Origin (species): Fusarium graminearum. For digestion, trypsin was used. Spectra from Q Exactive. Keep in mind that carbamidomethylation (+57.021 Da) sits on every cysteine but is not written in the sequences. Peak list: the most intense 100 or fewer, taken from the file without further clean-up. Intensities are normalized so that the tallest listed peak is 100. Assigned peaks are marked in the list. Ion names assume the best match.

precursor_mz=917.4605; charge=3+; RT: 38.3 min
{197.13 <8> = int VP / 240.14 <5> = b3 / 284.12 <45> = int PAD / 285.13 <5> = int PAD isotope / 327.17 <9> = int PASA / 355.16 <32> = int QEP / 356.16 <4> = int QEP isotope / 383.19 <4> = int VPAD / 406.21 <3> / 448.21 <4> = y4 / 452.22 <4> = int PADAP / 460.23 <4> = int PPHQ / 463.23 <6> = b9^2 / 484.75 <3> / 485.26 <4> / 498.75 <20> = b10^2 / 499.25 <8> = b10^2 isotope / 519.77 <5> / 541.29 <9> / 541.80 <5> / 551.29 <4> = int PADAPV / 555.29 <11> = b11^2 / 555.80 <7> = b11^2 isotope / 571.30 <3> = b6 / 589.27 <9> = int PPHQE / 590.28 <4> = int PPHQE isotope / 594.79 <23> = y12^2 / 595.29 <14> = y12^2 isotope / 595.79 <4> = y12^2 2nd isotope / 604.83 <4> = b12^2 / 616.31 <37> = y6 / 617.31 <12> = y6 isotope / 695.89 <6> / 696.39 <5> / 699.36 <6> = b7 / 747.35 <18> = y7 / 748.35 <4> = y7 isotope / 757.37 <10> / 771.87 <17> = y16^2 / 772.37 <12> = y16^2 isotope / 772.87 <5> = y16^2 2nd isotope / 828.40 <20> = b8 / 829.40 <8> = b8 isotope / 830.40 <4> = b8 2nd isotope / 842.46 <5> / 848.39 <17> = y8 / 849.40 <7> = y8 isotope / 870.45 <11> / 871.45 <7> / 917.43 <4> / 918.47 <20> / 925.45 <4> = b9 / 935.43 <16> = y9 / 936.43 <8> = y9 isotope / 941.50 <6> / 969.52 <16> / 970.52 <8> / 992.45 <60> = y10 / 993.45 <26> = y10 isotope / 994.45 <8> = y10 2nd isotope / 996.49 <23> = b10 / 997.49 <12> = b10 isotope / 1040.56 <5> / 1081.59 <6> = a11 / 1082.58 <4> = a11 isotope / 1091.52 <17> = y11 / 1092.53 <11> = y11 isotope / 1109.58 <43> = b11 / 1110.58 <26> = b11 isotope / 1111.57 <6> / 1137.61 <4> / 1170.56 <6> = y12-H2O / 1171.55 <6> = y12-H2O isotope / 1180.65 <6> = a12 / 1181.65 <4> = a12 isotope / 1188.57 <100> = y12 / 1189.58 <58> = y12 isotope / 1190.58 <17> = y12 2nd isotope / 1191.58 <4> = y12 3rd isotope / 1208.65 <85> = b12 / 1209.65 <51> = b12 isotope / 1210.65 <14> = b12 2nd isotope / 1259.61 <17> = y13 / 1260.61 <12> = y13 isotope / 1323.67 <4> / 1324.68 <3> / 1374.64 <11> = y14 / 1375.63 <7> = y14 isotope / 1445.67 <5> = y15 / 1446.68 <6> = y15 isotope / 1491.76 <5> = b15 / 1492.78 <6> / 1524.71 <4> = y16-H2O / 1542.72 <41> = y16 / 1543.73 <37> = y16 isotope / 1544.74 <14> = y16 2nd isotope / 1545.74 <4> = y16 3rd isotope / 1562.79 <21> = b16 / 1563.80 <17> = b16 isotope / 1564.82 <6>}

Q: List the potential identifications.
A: {"APAPPHQEPAIVPADAPVGSTMPASADR": "99%"}